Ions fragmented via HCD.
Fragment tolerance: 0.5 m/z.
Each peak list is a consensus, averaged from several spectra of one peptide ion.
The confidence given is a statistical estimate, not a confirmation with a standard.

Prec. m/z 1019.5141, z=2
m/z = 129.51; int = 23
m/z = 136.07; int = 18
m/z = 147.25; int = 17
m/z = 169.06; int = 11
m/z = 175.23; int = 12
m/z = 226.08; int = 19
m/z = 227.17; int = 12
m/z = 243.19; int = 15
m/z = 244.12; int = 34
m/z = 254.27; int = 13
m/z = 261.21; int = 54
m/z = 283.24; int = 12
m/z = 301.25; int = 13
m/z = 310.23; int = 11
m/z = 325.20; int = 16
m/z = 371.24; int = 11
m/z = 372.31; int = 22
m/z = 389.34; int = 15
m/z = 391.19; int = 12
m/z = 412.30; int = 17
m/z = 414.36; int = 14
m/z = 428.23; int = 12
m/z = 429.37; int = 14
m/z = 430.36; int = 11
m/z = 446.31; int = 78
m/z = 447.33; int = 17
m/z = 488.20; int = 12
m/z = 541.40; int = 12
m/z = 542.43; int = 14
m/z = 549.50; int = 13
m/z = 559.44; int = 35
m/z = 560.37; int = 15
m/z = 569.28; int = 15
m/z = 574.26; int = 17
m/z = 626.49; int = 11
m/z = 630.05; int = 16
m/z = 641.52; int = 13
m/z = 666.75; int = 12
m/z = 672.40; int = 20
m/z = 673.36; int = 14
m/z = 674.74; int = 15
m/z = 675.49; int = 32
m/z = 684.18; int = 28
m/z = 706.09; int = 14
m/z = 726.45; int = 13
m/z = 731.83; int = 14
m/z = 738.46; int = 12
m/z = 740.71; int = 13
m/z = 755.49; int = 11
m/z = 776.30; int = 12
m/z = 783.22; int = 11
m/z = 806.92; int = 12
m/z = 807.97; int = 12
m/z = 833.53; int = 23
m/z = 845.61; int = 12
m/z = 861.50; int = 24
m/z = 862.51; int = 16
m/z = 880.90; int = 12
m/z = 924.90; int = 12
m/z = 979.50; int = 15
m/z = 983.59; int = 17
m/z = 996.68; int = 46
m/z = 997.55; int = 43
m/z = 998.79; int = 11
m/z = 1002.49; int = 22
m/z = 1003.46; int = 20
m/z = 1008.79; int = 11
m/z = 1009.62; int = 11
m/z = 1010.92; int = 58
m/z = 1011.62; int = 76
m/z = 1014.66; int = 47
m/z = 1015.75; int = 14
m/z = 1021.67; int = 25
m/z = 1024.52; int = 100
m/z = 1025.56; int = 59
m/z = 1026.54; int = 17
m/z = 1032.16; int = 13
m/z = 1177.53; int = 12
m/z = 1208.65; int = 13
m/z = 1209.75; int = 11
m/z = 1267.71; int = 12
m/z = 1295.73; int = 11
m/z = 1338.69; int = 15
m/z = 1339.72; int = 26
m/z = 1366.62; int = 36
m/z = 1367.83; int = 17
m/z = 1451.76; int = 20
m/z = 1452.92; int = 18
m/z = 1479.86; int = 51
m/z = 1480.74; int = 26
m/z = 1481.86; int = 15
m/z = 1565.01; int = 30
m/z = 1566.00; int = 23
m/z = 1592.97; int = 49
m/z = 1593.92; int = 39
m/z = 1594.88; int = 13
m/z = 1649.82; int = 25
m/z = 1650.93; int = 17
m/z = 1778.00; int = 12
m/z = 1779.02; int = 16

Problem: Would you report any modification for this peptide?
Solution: No modifications to list.

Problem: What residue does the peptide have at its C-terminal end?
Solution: K, that is, lysine.

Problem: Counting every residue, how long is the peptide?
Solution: Residue count: 19.

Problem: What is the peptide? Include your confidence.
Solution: RLGMGTNMYPSSALLGQNK (prob. 99%)

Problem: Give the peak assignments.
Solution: 1024.52 b9, 446.31 y4, 1025.56 b9 iso1, 1010.92 prec-H2O^2+, 261.21 y2, 1479.86 b14, 1592.97 b15, 1014.66 y10, 1593.92 b15 iso1, 1366.62 b13, 559.44 y5, 1480.74 b14 iso1, 1649.82 b16, 861.50 b8, 833.53 a8, 372.31 y3-NH3, 672.40 y6, 1451.76 a14, 136.07 immonium Y, 1650.93 b16 iso1, 147.25 y1, 447.33 y4 iso1, 1779.02 b17 iso1, 862.51 b8 iso1, 243.19 y2-H2O, 1338.69 a13, 389.34 y3, 560.37 y5 iso1, 1015.75 y10 iso1, 1208.65 b11, 726.45 y7-NH3, 1778.00 b17, 1267.71 a12, 541.40 y5-H2O, 428.23 y4-H2O, 371.24 y3-H2O, 310.23 b3-NH3, 1209.75 b11 iso1, 1295.73 b12